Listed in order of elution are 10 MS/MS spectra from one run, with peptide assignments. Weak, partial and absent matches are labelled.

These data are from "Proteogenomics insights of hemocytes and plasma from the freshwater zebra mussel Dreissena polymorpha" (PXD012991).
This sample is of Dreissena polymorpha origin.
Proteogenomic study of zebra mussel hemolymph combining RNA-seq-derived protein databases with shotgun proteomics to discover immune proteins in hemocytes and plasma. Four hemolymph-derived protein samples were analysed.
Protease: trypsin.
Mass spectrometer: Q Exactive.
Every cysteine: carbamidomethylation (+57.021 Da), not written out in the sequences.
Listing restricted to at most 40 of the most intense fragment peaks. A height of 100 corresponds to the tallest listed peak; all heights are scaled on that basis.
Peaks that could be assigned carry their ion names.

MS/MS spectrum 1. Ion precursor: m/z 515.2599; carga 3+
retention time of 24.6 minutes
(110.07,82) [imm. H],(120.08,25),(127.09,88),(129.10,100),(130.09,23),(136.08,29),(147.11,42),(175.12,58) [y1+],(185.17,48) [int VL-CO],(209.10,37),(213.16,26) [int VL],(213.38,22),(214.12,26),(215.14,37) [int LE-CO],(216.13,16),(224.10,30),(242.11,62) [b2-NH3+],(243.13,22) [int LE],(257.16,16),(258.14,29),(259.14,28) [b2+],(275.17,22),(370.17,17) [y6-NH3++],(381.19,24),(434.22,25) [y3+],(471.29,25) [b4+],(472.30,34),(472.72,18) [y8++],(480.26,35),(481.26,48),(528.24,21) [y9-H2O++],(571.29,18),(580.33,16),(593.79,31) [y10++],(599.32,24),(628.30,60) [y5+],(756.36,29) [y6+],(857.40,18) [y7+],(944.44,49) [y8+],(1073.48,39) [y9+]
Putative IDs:
1) SK[Carbamyl]VLESTQGHQMR - 85%
2) anything else - 15%
Intensity explained: 50% | Precursor neutral mass: 1542.758 Da | Stretches of unproven order: S1-K2, G9-H10, Q11-M12

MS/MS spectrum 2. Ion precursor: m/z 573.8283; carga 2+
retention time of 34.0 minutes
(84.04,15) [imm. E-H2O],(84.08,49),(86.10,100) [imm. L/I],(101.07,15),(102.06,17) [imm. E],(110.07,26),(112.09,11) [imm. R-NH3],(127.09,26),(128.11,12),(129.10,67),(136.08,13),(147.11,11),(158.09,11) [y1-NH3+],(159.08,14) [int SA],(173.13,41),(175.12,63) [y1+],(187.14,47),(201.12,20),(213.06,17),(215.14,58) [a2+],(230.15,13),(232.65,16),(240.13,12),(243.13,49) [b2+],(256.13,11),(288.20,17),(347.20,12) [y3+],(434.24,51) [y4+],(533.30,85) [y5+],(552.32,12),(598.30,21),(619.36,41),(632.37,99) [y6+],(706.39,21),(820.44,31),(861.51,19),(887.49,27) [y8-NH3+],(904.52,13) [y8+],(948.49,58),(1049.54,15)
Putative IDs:
1) LETK[Carbamyl]VVSATR - 90%
Intensity explained: 50% | Precursor neutral mass: 1145.642 Da | Stretches of unproven order: L1-E2, T3-K4, A8-T9

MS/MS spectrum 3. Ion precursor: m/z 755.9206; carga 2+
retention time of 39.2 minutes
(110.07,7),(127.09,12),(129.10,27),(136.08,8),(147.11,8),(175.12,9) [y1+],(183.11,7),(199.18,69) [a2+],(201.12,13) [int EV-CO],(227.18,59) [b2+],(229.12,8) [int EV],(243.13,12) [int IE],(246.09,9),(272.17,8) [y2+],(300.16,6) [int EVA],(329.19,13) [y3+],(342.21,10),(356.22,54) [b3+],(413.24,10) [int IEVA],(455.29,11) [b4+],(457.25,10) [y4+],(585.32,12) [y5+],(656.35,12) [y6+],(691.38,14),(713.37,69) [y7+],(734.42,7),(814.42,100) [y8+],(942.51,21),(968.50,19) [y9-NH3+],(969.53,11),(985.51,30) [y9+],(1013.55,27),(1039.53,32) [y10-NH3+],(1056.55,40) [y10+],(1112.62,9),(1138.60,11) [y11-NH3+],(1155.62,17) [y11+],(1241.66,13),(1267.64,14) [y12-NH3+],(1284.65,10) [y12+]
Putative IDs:
1) IIEVAK[Carbamyl]TGAQQGPR - 90%
Intensity explained: 77% | Precursor neutral mass: 1509.827 Da | Stretches of unproven order: none

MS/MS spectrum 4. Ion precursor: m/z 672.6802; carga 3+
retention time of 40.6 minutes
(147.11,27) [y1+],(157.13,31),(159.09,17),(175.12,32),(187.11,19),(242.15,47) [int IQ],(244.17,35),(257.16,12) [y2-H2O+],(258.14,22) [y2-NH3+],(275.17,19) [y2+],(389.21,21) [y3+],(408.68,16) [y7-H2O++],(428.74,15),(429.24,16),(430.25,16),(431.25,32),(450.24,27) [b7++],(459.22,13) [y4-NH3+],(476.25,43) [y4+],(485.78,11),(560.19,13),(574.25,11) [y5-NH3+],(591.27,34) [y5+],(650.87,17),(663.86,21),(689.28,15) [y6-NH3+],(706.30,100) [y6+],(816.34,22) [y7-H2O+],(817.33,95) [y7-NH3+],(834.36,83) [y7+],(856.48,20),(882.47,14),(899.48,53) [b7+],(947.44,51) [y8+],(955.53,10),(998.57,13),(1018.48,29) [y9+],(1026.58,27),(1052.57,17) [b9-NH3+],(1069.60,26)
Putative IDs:
1) IK[Carbamyl]KLEEDVAIQDDSNQK - 45%
2) IKK[Carbamyl]LEEDVAIQDDSNQK - 40%
3) anything else - 15%
Precursor neutral mass: 2015.019 Da

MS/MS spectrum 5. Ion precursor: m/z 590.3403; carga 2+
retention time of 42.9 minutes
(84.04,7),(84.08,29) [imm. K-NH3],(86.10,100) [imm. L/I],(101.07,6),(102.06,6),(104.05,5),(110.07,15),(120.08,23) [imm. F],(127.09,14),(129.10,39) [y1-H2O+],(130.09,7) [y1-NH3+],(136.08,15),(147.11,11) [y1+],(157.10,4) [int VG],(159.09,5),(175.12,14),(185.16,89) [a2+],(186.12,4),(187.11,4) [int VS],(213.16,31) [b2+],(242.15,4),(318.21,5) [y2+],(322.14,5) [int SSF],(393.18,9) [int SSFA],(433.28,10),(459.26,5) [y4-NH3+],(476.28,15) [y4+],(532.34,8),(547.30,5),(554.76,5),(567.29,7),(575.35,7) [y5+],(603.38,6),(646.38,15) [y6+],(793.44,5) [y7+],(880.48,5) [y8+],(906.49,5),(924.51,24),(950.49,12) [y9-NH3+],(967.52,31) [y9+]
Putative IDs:
1) IVSSFAVGTK[Carbamyl]K - 90%
Intensity explained: 73% | Precursor neutral mass: 1178.666 Da | Stretches of unproven order: I1-V2, G8-T9

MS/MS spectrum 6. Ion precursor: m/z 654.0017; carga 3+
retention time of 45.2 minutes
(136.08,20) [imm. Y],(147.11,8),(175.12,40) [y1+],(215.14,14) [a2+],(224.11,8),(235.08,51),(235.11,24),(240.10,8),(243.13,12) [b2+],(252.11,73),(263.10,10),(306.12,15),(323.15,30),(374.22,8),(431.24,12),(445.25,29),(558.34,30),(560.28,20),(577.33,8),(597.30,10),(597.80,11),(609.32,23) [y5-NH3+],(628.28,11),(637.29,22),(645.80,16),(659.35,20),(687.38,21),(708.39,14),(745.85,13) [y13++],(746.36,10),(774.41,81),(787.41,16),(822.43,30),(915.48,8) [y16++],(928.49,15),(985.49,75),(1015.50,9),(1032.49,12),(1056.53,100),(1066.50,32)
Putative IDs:
1) ELLLPSATEEYSKGEHR selected as M+1 - 45%
2) anything else - 55%
Precursor neutral mass: 1958.983 Da (M+1 peak)

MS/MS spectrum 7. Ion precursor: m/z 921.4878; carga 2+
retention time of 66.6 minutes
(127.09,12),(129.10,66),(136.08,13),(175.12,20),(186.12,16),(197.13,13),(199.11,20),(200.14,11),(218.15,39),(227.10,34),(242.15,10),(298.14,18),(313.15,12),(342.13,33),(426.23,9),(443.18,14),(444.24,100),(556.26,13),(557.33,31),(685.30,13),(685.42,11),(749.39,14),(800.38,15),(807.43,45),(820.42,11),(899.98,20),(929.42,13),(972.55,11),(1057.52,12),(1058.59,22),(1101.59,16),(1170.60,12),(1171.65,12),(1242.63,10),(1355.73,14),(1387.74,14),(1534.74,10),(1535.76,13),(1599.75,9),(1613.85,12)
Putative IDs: no peptide assigned
Precursor neutral mass: 1840.961 Da

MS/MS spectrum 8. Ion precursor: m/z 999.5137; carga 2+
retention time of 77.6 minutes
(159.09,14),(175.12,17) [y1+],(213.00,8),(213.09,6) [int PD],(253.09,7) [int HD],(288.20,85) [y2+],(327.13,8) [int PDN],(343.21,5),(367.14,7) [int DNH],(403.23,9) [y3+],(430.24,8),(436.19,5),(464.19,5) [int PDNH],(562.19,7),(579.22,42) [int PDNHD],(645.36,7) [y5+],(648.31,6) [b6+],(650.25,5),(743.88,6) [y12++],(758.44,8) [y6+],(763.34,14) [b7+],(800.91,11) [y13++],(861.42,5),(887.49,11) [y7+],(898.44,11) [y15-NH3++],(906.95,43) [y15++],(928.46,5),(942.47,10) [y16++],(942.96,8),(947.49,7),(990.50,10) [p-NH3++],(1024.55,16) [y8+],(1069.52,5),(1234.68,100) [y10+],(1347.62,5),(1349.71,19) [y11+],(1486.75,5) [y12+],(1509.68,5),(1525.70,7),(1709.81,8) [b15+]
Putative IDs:
1) IAPDNHDPLHELLEDLR selected as M+1 - 99%
Intensity explained: 82% | Precursor neutral mass: 1997.013 Da (M+1 peak) | Stretches of unproven order: P3-D4, P8-L9, L13-E14

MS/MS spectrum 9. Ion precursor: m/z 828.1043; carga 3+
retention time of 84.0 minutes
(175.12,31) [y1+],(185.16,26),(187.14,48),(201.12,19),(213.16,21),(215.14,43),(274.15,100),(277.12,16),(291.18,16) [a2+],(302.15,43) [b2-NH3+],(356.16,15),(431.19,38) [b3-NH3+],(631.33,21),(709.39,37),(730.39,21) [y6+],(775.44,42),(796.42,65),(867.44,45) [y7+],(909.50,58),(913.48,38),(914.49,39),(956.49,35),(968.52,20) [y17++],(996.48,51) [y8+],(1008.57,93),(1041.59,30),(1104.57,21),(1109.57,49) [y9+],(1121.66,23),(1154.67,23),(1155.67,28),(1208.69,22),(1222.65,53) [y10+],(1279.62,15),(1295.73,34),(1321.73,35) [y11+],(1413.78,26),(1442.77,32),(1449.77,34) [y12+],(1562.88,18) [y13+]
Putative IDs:
1) K[Carbamyl]FEVNTSAIQVLIEHVNNLDR - 70%
2) [Carbamyl]-KFEVNTSAIQVLIEHVNNLDR - 20%
Precursor neutral mass: 2481.291 Da

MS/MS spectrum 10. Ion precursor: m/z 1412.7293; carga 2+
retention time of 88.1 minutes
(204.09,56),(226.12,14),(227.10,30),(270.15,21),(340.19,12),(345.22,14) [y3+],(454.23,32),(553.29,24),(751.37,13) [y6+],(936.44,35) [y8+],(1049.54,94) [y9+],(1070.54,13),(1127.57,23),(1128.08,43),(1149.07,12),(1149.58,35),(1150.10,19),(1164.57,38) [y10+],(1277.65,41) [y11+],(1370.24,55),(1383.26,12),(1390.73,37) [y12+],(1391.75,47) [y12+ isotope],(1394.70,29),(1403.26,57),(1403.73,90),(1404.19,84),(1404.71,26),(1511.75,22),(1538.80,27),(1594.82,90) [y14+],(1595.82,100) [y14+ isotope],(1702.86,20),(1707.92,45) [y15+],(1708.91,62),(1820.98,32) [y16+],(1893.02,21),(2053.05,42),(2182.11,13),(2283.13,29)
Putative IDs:
1) QLGNKTECALLGFILDLGQNYEAVR selected as M+2 - 70%
2) QLGN[Deamidated]KTECALLGFILDLGQNYEAVR selected as M+1 - 20%
Precursor neutral mass: 2823.444 Da (M+2 peak)